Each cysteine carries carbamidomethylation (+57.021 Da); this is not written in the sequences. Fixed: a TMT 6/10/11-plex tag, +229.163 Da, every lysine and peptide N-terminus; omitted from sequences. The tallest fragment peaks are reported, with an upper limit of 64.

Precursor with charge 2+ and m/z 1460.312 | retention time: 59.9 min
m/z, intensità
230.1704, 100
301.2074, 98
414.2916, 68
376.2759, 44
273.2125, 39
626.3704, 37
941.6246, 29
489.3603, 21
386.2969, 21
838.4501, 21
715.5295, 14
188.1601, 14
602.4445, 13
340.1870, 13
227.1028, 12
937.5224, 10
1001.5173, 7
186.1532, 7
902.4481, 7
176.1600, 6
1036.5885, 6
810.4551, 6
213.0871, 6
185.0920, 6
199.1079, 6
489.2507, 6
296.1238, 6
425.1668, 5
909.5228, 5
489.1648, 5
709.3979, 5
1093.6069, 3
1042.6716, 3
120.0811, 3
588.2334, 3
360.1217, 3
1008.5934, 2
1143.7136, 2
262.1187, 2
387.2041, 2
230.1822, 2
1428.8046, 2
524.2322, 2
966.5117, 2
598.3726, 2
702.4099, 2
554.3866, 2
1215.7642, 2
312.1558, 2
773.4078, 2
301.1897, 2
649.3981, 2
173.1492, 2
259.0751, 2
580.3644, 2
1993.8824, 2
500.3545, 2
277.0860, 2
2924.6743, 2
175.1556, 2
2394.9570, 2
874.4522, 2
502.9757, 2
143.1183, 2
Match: ALPDM(ox)EVVGLNFSSATTPELLLK, probability 99%
Modifications: oxidation on M5
Matched intensity: 86%
Backbone bonds with an ion: 13 of 22
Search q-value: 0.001
Protein: Cytoplasmic dynein 1 heavy chain 1 (Dync1h1, Q9JHU4)
Taxon: Mus musculus
Precursor neutral mass: 2918.609 Da
Fragment assignments: immonium F 120.08 | PD-CO internal 185.09 | TP internal 199.11 | PD internal 213.09 | PE internal 227.10 | intact tag 230.17 | M(ox)E-H2O internal 259.08 | NF internal 262.12 | a1 273.21 | M(ox)E internal 277.09 | b1 301.21 | PEL internal 340.19 | PDM(ox) internal 360.12 | y1 376.28 | a2 386.30 | b2 414.29 | PDM(ox)E internal 489.16 | y2 489.36 | PDM(ox)EV internal 588.23 | a4 598.37 | y3 602.44 | b4 626.37 | y4 715.53 | b5 773.41 | b6-CH4SO 838.45 | a6 874.45 | b6 902.45 | b7-CH4SO 937.52 | y6 941.62 | b7 1001.52 | b8-CH4SO 1036.59 | y7 1042.67 | b9-CH4SO 1093.61 | y8 1143.71

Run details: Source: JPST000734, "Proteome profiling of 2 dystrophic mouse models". Species: Mus musculus. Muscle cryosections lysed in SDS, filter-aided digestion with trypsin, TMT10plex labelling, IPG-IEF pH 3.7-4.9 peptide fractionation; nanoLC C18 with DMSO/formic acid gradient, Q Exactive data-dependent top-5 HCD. The sample: strain: C57BL/6 background; material: tibialis anterior muscle; health: mixed: healthy and Duchenne muscular dystrophy models; time: 16 weeks of age; multiplexed genotypes: wild type, mdx, mdx52 (3 mice each); fraction: IEF fraction 25. Enzyme used for proteolysis: trypsin. Fragmentation was carried out by HCD, with Q Exactive as the instrument.